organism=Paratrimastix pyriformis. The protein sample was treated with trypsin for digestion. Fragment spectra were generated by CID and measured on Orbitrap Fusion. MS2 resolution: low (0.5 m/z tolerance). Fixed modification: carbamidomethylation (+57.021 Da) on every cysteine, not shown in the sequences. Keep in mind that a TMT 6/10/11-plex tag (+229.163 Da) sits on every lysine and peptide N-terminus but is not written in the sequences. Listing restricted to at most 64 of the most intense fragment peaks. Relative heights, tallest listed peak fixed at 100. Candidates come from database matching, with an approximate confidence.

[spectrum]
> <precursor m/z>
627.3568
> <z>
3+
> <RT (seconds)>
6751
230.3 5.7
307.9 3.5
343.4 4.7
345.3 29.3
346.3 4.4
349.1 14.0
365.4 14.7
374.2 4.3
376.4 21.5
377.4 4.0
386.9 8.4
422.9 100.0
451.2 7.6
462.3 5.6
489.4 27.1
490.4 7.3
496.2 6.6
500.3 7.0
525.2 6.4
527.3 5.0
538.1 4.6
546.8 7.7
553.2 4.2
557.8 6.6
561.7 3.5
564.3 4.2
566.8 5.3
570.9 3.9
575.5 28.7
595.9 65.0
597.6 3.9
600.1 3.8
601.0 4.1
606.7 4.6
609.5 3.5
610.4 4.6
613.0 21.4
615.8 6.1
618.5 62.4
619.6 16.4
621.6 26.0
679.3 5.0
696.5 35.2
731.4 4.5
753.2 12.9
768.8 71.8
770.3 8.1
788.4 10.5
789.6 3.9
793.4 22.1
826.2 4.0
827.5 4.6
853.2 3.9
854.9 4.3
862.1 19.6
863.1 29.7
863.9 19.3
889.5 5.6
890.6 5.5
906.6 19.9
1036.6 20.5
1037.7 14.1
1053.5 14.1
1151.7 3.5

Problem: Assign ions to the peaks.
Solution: 422.9 (b5^2); 768.8 (y11^2); 618.5 (y3); 696.5 (b10^2); 345.3 (b1); 575.5 (b8^2); 489.4 (y2); 621.6 (p-H2O^3); 376.4 (y1); 1036.6 (y7); 619.6 (y3+i); 365.4 (b4^2); 1037.7 (y7+i); 753.2 (b11^2); 788.4 (y5); 546.8 (b7^2); 490.4 (y2+i); 889.5 (y6); 827.5 (b5-NH3); 731.4 (y4); 377.4 (y1+i); 307.9 (b3^2); 1151.7 (y8)

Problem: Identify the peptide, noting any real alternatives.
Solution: DLRDDFTGIELK (prob. 0.99)

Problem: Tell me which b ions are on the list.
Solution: b1, b3, b4, b5, b7, b8, b10 and b11.

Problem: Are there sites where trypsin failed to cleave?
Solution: 1: after R3.

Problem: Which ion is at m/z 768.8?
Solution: That's y11^2 at m/z 768.8, in other words the last 11 residues (LRDDFTGIELK), charge 2+.